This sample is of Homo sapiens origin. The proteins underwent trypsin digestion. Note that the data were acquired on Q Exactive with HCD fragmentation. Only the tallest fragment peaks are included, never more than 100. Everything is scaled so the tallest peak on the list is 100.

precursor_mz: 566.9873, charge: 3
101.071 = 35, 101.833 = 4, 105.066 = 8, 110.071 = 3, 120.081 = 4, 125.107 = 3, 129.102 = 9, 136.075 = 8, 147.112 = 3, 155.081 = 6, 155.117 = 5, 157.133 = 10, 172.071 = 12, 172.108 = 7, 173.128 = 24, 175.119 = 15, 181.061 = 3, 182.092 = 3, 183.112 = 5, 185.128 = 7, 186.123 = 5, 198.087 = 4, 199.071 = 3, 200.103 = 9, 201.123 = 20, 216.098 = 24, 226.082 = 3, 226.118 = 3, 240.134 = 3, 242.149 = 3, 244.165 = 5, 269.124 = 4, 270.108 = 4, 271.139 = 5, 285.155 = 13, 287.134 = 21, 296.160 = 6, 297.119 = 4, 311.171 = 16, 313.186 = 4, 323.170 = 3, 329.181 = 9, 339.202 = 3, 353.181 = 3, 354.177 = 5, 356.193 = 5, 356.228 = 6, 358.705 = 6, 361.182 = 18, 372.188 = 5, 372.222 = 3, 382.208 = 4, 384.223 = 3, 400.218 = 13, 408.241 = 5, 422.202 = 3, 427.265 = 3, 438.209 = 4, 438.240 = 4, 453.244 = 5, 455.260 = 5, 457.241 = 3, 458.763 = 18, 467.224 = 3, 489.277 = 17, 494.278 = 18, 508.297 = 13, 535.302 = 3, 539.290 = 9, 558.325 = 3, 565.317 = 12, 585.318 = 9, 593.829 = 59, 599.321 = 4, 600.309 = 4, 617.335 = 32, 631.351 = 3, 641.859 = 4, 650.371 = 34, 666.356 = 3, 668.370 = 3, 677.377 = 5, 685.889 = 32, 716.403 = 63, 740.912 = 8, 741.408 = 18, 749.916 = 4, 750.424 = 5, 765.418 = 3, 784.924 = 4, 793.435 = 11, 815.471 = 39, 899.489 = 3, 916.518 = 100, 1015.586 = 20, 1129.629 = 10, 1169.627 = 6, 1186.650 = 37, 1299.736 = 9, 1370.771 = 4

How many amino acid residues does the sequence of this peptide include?
It contains 16 residues.

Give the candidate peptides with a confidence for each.
- LSQALGNVTVVQKGER (99%)

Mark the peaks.
* 916.518 = y8
* 716.403 = y6
* 593.829 = y11^2+
* 815.471 = y7
* 1186.650 = y11
* 101.071 = immonium Q
* 650.371 = y12^2+
* 617.335 = y5
* 685.889 = y13^2+
* 216.098 = int SQ
* 173.128 = a2
* 287.134 = y2-NH3
* 1015.586 = y9
* 201.123 = b2
* 458.763 = y8^2+
* 741.408 = y14-NH3^2+
* 361.182 = y3
* 489.277 = y4
* 311.171 = b3-H2O
* 175.119 = y1
* 400.218 = b4
* 285.155 = int LGN
* 508.297 = y9^2+
* 565.317 = y10^2+
* 172.071 = int GN
* 793.435 = y15^2+
* 157.133 = int AL-CO
* 1129.629 = y10
* 585.318 = y11-NH3^2+
* 329.181 = b3
* 1299.736 = y12
* 200.103 = int QA
* 740.912 = y14-H2O^2+
* 185.128 = int AL
* 172.108 = int QA-CO
* 356.228 = int VQK
* 1169.627 = y11-NH3
* 358.705 = y6^2+
* 356.193 = int ALGN
* 271.139 = int GNV
* 408.241 = y7^2+
* 183.112 = b2-H2O
* 372.188 = int GNVT
* 750.424 = y14^2+ isotope
* 677.377 = y13-NH3^2+
* 186.123 = int KG
* 600.309 = y5-NH3
* 313.186 = int QAL
* 641.859 = y12-NH3^2+
* 749.916 = y14^2+
* 599.321 = y5-H2O
* 1370.771 = y13
* 784.924 = y15-NH3^2+
* 382.208 = b4-H2O
* 198.087 = int SQ-H2O
* 242.149 = int ALG
* 666.356 = b7-H2O
* 899.489 = y8-NH3
* 372.222 = a4
* 765.418 = b8-H2O
* 384.223 = int LGNV